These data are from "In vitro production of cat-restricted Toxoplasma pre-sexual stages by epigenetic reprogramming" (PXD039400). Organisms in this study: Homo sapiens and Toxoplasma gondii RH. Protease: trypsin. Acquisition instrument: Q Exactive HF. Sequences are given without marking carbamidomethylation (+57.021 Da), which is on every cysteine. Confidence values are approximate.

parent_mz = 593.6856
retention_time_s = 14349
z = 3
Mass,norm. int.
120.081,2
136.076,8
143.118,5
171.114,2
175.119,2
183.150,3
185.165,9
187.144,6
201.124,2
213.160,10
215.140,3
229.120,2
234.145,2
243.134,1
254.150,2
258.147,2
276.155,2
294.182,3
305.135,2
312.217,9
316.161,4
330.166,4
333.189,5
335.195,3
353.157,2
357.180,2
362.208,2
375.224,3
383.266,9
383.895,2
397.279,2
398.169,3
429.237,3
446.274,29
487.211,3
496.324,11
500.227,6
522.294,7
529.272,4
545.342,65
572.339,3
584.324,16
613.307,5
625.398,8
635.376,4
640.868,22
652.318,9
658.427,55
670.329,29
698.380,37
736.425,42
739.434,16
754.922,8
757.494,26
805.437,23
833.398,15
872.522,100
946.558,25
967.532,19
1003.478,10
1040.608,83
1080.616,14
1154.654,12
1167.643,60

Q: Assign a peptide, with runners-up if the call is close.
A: VIVAIENPADVLVISAR
ID confidence: very strong, 99%

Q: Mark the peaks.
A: 872.522 y8+ | 1040.608 y10+ | 545.342 y5+ | 658.427 y6+ | 446.274 y4+ | 757.494 y7+ | 739.434 b7+ | 1154.654 y11+ | 213.160 b2+ | 185.165 a2+ | 383.266 b4+ | 625.398 b6+ | 333.189 y3+ | 143.118 internal-VA-CO | 316.161 y3-NH3+ | 215.140 internal-IE-CO | 398.169 internal-NPAD | 357.180 internal-IEN | 175.119 y1+ | 201.124 internal-IS | 171.114 internal-VA | 397.279 internal-IVAI | 243.134 internal-IE

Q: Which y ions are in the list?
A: y1, y3, y4, y5, y6, y7, y8, y10 and y11.

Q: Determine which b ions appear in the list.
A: b2, b4, b6 and b7.

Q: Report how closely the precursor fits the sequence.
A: Referenced to the computed m/z of 593.6840, the error is +2.7 ppm.